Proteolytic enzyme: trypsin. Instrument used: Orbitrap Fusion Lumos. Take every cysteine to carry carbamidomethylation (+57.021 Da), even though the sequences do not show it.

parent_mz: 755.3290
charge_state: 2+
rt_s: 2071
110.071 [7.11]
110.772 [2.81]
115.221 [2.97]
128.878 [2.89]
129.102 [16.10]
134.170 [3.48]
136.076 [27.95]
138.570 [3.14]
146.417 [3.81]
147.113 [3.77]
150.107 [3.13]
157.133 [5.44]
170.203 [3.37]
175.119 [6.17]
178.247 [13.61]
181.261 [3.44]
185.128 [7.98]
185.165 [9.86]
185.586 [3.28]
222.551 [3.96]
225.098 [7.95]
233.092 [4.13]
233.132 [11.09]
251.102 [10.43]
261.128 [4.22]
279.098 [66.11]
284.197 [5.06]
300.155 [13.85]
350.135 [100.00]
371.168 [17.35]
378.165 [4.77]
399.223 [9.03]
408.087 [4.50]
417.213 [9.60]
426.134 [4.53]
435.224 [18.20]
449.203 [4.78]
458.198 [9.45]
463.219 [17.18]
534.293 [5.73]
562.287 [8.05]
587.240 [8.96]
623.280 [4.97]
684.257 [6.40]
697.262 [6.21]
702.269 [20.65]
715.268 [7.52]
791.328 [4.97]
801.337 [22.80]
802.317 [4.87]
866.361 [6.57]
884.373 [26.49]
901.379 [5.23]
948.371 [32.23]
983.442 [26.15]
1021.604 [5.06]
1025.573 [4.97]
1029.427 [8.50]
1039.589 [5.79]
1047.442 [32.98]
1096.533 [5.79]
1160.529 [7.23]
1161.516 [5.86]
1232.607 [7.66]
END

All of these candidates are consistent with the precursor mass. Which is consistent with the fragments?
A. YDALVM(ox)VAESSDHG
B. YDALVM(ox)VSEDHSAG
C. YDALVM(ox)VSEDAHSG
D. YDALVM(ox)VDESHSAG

D, that is, YDALVM(ox)VDESHSAG. Per candidate, the matched b and y ions number 9 for A, 10 for B, 10 for C and 12 for D.

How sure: secure, 99%
Assignments: 371.168 y4, 458.198 y5, 587.240 y6, 702.269 y7, 801.337 y8, 948.371 y9, 1047.442 y10, 1160.529 y11, 279.098 b2, 350.135 b3, 463.219 b4, 562.287 b5, 684.257 y7-H2O, 884.373 y9-CH4SO, 983.442 y10-CH4SO, 1029.427 y10-H2O, 1096.533 y11-CH4SO, 251.102 a2, 435.224 a4, 534.293 a5, 157.133 internal AL-CO, 185.128 internal AL, 225.098 internal SH, 284.197 internal ALV, 300.155 internal DAL, 399.223 internal DALV, 110.071 imm H, 136.076 imm Y